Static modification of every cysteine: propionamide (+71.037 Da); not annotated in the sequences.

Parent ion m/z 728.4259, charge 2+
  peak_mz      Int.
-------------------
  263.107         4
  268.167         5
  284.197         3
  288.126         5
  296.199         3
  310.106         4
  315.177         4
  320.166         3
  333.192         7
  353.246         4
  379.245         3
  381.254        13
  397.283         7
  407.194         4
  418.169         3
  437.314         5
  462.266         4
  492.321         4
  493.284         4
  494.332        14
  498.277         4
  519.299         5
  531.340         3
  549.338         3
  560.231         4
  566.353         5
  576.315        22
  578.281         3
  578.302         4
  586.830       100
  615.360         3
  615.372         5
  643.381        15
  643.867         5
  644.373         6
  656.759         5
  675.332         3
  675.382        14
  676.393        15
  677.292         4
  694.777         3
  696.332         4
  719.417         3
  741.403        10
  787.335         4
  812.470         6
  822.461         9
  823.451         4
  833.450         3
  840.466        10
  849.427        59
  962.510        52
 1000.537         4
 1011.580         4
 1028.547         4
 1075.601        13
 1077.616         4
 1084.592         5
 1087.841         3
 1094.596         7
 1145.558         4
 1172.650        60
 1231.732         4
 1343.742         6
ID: IGLPILCVGSVWK
Posterior probability: 99%
Other possibilities: none close
Modifications: only the fixed ones
Chemical formula: C69H114N16O16S
Calculated mass: 1454.8319 Da
Protein: N-acetyl-D-glucosamine kinase (NAGK, Q9UJ70)
Species: Homo sapiens
Peak identities: 268.167 = internal GLP, 284.197 = b3, 333.192 = y2, 381.254 = b4, 437.314 = internal LPIL, 494.332 = b5, 498.277 = internal PILC, 519.299 = y4, 576.315 = y5, 586.830 = y10^2+, 643.381 = y11^2+, 675.382 = y6, 719.417 = precursor-H2O^2+, 849.427 = y7, 962.510 = y8, 1075.601 = y9, 1172.650 = y10

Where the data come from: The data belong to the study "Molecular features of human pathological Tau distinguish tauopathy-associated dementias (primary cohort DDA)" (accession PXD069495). The sample under study is from Homo sapiens. Conditions of this sample: material: cerebral cortex; clinical group: chronic traumatic encephalopathy; extract: sarkosyl-insoluble fraction. Proteins were proteolysed with trypsin. The mass spectrometer was timsTOF Pro.